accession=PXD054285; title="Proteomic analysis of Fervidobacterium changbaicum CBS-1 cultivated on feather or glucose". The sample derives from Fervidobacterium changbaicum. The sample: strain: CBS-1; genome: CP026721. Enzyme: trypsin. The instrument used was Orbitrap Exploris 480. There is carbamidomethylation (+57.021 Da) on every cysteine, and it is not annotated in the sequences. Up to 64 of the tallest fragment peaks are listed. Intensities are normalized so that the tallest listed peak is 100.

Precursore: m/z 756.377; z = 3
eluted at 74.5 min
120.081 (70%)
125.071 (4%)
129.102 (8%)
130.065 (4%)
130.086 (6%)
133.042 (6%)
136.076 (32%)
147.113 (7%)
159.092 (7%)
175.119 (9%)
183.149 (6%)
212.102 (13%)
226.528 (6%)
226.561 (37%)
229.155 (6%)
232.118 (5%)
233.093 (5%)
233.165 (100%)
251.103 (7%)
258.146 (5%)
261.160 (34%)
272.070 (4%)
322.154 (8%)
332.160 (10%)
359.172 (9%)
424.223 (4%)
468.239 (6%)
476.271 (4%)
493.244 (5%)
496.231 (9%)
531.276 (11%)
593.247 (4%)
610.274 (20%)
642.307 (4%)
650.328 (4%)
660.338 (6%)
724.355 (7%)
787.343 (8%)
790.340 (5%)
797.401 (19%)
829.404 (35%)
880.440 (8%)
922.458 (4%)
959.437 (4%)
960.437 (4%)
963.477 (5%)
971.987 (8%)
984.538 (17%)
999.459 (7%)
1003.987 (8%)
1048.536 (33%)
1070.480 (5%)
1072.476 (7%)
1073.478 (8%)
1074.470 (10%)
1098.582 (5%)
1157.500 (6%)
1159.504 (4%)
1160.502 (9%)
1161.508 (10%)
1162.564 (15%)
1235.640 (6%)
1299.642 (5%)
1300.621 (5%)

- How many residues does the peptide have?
  Residue count: 20.

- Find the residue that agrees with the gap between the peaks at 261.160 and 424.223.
  The gap comes to 163.063. The residue that fits is tyrosine (Y), residue mass 163.063.

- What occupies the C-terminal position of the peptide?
  K, that is, lysine.

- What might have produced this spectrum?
  FIYSVPNFHNPAGVTM(ox)SLEK (prob. 99%)

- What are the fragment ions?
  y(1)	147.113
y(4)	476.271
y(6)	724.355
y(8)	880.440
y(10)	1048.536
y(12)	1299.642
y(12)++	650.328
y(15)++	829.404
y(17)++	922.458
y(18)++	1003.987
b(2)	261.160
b(3)	424.223
y(1)-H2O	129.102
y(1)-NH3	130.086
y(2)-H2O	258.146
y(10)-CH4SO	984.538
y(11)-CH4SO	1098.582
y(12)-CH4SO	1235.640
y(15)-CH4SO++	797.401
y(18)-CH4SO++	971.987
b(4)-H2O	493.244
a(2)	233.165
int. PN	212.102
int. YS-H2O	233.093
int. YS	251.103
int. PNF	359.172
int. PNFH	496.231
int. PNFHN	610.274
imm(F)	120.081
imm(Y)	136.076

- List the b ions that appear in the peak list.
  b2 and b3.

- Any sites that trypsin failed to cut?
  Missed sites: 0.

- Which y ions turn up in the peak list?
  y1, y4, y6, y8, y10, y12, y15, y17 and y18.

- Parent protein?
  PLP-dependent aminotransferase family protein (CBS1_01045, A0ABX5QUP2), residues 176 to 195.